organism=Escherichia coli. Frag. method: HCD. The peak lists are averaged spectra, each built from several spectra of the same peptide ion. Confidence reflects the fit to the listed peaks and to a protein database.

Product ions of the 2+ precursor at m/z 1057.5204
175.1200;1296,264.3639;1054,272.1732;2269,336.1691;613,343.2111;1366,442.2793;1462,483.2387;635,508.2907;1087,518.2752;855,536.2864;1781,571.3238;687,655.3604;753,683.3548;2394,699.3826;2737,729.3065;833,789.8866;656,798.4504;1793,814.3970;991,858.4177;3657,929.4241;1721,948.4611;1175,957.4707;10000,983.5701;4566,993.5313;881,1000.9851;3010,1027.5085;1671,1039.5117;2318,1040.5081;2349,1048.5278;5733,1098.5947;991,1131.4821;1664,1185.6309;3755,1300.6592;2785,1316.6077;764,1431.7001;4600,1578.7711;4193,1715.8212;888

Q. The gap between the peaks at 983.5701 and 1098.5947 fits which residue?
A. Measured gap 115.0246 versus residue mass 115.0269: a match to aspartate (D).

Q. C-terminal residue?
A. R (arginine).

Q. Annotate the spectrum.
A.
  175.12 y1+
  272.17 y2+
  336.17 int PTH
  343.21 y3+
  442.28 y4+
  483.24 int PTHF
  508.29 a5+
  518.28 b5-H2O+
  536.29 b5+
  571.32 y5+
  655.36 a6+
  683.35 b6+
  699.38 y7+
  729.31 int PTHFMD
  789.89 y15++
  798.45 y8+
  814.40 b7+
  858.42 y16++
  929.42 b8+
  948.46 y18-H2O++
  957.47 y18++
  983.57 y10+
  1000.99 y19++
  1048.53 precursor-H2O++
  1098.59 y11+
  1131.48 b10+
  1185.63 y12+
  1300.66 y13+
  1316.61 b12+
  1431.70 y14+
  1578.77 y15+
  1715.82 y16+

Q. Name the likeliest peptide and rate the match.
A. ISPTHFMDSDGKVGAEVAPR, 99%

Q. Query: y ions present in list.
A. y1, y2, y3, y4, y5, y7, y8, y10, y11, y12, y13, y14, y15, y16, y18 and y19.

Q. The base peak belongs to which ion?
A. The ion y18++ accounts for m/z 957.4707: the last 18 residues (PTHFMDSDGKVGAEVAPR), charge 2+.